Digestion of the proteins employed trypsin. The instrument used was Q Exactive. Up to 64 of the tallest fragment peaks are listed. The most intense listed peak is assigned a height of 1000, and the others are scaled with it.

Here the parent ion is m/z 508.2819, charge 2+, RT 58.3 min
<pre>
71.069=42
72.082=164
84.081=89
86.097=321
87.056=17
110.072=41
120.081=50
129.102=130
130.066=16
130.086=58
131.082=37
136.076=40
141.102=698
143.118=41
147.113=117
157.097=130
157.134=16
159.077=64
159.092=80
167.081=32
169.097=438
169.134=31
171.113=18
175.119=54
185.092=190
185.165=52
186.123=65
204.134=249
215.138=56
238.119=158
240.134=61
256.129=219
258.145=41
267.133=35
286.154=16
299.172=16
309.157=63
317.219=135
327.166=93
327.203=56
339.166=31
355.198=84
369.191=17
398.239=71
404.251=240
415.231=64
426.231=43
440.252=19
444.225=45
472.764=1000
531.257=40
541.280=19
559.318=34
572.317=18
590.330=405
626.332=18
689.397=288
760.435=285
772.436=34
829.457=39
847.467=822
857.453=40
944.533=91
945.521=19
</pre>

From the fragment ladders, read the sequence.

The 2+ precursor ion, m/z 508.2819, has neutral mass 1014.549 Da.

y ladder, read from the C-terminal end, beginning with water plus a proton (19.018):
y1 147.113: +128.095 = K
y2 204.134: +57.021 = G
y3 317.219: +113.085 = L/I
y4 404.251: +87.032 = S
y5 590.330: +186.079 = W
y6 689.397: +99.067 = V
y7 760.435: +71.038 = A
y8 847.467: +87.032 = S
From the last y ion to the whole peptide (MH+): 168.09 = a gap that may be A + P (this step gives no order)

b series, read from the N-terminus, beginning at a proton (1.007):
b2 169.097: +168.090 = a gap that may be A + P (this step gives no order)
b3 256.129: +87.032 = S
b4 327.166: +71.037 = A
b5 426.231: +99.065 = V

These steps get as far as <gap 168.090>SAVWSLGK, leaving the gaps open. Leu and Ile weigh the same, so both are written L.

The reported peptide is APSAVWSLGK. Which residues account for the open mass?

Gap 168.090 -> AP (168.090)
Total: 1014.550 Da calculated, 1014.549 Da from the precursor.

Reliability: firm
Identified fragments:
y9++: 472.76
y8+: 847.47
a2+: 141.10
b2+: 169.10
y5+: 590.33
imm L/I: 86.10
y6+: 689.40
y7+: 760.44
y2+: 204.13
y4+: 404.25
b3+: 256.13
internal PS: 185.09
imm V: 72.08
b3-H2O+: 238.12
y3+: 317.22
y1-H2O+: 129.10
internal PS-CO: 157.10
y1+: 147.11
b4+: 327.17
imm K-NH3: 84.08
internal PSAV: 355.20
imm W: 159.09
a5+: 398.24
y2-H2O+: 186.12
y8-H2O++: 415.23
internal SA: 159.08
b4-H2O+: 309.16
internal SAV-H2O: 240.13
y1-NH3+: 130.09
internal SAVW: 444.23
b5+: 426.23
internal SAV: 258.15
internal AV-CO: 143.12
y8-H2O+: 829.46
internal SA-CO: 131.08
internal PS-H2O: 167.08
internal PSAVW: 541.28
y5-H2O+: 572.32
internal AV: 171.11
internal VW: 286.15
a4+: 299.17